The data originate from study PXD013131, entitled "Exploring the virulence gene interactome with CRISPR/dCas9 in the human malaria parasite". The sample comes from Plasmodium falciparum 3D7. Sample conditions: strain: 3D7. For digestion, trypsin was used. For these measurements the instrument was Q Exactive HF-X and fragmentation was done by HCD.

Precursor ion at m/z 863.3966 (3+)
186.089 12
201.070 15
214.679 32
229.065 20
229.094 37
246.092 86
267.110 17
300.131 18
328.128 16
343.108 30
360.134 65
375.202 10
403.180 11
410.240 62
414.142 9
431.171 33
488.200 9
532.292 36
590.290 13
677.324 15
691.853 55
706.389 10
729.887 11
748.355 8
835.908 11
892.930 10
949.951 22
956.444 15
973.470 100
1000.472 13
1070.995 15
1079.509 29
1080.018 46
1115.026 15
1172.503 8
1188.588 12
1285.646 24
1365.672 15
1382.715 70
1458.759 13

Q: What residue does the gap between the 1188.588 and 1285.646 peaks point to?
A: Measured gap 97.058 versus residue mass 97.053: a match to proline (P).

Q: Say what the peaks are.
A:
y3 +NNK 375.202
y5 +TN 590.290
y6 +S 677.324
y7 +A 748.355
y9 +PQ 973.470
y11 +SK 1188.588
y12 +P 1285.646
y13 +P 1382.715
y13++ 691.853
y16++ +SSN 835.908
y17++ +N 892.930
y18++ +N 949.951
y19++ +T 1000.472
y21++ +GT 1079.509
y22++ +A 1115.026
b2 +MN 246.092
b3 +N 360.134
b4 +A 431.171
b5 +G 488.200
b19++ 956.444
y13-NH3 1365.672
y21-NH3++ 1070.995
b2-NH3 229.065
b3-NH3 343.108
b4-NH3 414.142
int. NA 186.089
int. NN 229.094
int. NNA 300.131
int. PPSK 410.240
y21++ iso1 1080.018

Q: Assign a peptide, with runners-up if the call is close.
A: MNNAGTTNNSSNPPSKPQASTNNNK
Estimated confidence: confident, 99%

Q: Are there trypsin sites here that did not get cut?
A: None.

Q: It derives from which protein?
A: Uncharacterized protein (PF3D7_1115800, Q8IIK7), residues 115 to 139.

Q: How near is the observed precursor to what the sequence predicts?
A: theoretical_mz=863.3966; error=-0.1 ppm.